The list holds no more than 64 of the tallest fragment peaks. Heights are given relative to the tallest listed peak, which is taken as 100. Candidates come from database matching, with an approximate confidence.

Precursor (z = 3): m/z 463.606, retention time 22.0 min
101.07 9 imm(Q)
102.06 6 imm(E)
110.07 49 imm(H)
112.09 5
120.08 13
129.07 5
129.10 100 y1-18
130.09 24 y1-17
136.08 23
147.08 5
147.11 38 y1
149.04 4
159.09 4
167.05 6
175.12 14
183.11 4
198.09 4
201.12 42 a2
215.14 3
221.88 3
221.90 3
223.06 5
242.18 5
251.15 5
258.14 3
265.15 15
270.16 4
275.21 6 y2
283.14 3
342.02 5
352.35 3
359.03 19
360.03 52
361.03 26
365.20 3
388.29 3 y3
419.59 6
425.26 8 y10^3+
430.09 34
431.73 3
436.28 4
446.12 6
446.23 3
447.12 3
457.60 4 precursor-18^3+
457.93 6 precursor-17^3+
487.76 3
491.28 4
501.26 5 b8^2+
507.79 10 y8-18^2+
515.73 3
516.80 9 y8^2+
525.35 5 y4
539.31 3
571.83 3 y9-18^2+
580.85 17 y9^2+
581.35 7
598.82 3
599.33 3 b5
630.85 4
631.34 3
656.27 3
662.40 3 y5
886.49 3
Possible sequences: {"DLKEIQHHLKK": "99%"}
Molecular formula: C62H105N19O17; Share of listed intensity explained: 51%; Bonds covered: 9 of 10; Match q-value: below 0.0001; Protein match: Endophilin-A2 (SH3GL1, Q99961); Location: 150-160; Protein's organism: Homo sapiens; Measured neutral mass: 1387.796 Da; Order taken from the database: E4-I5

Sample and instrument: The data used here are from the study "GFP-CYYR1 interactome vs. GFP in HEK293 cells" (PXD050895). Sample species: Homo sapiens. Digestion enzyme: trypsin. The peptide ions were fragmented by HCD; the mass spectrometer was Q Exactive HF-X.